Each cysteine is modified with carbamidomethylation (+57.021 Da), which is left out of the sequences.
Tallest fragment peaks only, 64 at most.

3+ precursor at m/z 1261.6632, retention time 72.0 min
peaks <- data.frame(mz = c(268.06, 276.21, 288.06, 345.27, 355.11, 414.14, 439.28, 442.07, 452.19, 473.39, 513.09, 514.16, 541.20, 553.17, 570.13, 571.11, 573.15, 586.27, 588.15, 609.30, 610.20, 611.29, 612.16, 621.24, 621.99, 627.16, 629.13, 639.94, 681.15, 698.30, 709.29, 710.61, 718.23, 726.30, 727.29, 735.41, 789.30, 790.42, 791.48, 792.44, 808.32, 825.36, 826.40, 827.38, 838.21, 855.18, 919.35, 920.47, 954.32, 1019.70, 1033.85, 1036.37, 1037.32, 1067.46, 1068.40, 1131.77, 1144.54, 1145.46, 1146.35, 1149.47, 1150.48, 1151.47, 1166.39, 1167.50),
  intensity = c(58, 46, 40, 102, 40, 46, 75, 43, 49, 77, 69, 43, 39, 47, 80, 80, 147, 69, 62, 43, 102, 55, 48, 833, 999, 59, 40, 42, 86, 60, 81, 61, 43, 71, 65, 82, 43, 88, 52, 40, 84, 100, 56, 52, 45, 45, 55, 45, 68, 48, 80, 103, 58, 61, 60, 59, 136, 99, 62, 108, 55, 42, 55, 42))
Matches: {"LAFQQFGEDIAGVIVEPVAGNMGVVPPQEGFLQGLR": "90%"}
PTMs: none
Monoisotopic mass: 3781.9502 Da
Explained intensity: 32%
Bond coverage: 10 of 35
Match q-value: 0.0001
Source protein: Glutamate-1-semialdehyde 2,1-aminomutase (hemL, P30949)
Protein positions: 192-227
Neutral mass: 3781.968 Da
Residues whose order the peaks leave open: L1-F6, G7-D9, A11-V25, P27-Q28, G30-F31, L32-Q33, L35-R36
Explained peaks:
y2	288.06
y3	345.27
y5	586.27
y7	790.42
y8	919.35
y10	1144.54
y11^2+	621.24
b6	735.41
b9	1036.37
b10	1149.47
y7 isotope	791.48
b9 isotope	1037.32
y10 isotope	1145.46
b10 isotope	1150.48

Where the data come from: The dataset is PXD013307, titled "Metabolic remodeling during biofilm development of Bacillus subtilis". Origin (species): Bacillus subtilis subsp. subtilis NCIB 3610 = ATCC 6051 = DSM 10. Sample details: strain: NCIB 3610; material: pellicle biofilm cells; time: 28 h. The proteins were cleaved with trypsin. For these spectra the fragmentation method was HCD. MS2 resolution: low (0.5 m/z tolerance).